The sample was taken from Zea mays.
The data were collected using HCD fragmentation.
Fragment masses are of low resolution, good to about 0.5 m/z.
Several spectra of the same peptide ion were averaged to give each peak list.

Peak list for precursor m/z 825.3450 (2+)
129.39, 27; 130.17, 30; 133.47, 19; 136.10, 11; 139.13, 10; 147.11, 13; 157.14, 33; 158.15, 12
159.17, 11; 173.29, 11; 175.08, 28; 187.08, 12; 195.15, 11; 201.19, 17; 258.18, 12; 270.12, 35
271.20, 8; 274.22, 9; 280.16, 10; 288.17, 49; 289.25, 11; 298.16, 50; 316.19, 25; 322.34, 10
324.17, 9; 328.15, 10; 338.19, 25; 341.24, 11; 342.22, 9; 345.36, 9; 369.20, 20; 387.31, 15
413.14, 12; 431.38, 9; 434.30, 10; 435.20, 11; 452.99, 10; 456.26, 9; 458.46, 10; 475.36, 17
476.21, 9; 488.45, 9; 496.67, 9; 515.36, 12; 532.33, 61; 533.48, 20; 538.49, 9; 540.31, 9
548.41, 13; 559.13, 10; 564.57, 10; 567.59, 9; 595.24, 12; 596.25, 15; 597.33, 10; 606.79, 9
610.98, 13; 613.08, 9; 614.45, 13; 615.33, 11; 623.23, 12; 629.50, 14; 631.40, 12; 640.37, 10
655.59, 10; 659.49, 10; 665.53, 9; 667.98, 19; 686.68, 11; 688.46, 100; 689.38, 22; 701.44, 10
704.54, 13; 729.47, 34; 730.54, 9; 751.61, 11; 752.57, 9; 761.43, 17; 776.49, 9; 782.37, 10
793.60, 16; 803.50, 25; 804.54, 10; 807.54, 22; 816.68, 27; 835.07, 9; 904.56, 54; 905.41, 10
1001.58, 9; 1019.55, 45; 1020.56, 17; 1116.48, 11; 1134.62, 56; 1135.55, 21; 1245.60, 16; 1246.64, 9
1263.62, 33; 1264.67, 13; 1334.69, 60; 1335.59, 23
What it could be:
1) EWAEDDTDGVGHYR: confident, 99%
Mods: none
Explained intensity: 54%
Bonds covered: 11 of 13
Order not fixed by the main ion series: E1-W2, G9-V10
Explained peaks: 136.10: immonium Y, 157.14: y(1)-H2O, 159.17: immonium W, 175.08: y(1), 288.17: a(2), 298.16: b(2)-H2O, 316.19: b(2), 338.19: y(2), 369.20: b(3)-H2O, 387.31: b(3), 452.99: y(8)²⁺, 475.36: y(3), 515.36: y(4)-NH3, 532.33: y(4), 533.48: y(4) 13C, 614.45: y(5)-NH3, 631.40: y(5) or b(5), 667.98: y(12)²⁺, 688.46: y(6), 689.38: y(6) 13C, 803.50: y(7), 804.54: y(7) 13C, 816.68: precursor-H2O²⁺, 904.56: y(8), 905.41: y(8) 13C, 1019.55: y(9), 1020.56: y(9) 13C, 1134.62: y(10), 1135.55: y(10) 13C, 1245.60: y(11)-H2O, 1263.62: y(11), 1264.67: y(11) 13C, 1334.69: y(12), 1335.59: y(12) 13C